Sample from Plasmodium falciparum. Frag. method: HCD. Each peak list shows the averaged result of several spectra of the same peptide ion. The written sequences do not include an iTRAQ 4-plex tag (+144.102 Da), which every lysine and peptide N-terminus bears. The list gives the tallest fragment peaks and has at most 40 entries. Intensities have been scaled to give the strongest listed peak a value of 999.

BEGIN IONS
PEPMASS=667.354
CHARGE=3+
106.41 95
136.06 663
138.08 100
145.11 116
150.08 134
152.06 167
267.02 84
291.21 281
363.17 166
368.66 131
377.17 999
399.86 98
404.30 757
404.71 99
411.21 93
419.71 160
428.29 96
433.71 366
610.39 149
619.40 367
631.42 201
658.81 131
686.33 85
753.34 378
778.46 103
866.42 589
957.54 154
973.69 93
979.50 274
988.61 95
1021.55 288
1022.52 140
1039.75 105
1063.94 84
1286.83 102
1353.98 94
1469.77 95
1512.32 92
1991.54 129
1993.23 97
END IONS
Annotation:
291.21 y1 +K
404.30 y2 +L
631.42 y4 +NI
778.46 y5 +M[+15.9949]
411.21 b2 +HE
753.34 b5 +NNN
377.17 b5++
866.42 b6 +L
433.71 b6++
979.50 b7 +I
957.54 y7-CH4SO
368.66 b5-NH3++
145.11 cleaved tag
Peptide: HENNNLINEM[+15.9949]NILK
Assignment confidence: secure, 99%
Modified residues: oxidation on M10 | Molecular formula: C79[13C]6H142N24[15N]2O27S | Calculated monoisotopic mass: 1999.0400 Da | Protein match: Protein PFC0760c (PFC0760c, O77384) | Location: 1713-1726 | Organism: Plasmodium falciparum | Residues the ladder does not order: H1-E2, N8-E9, N11-I12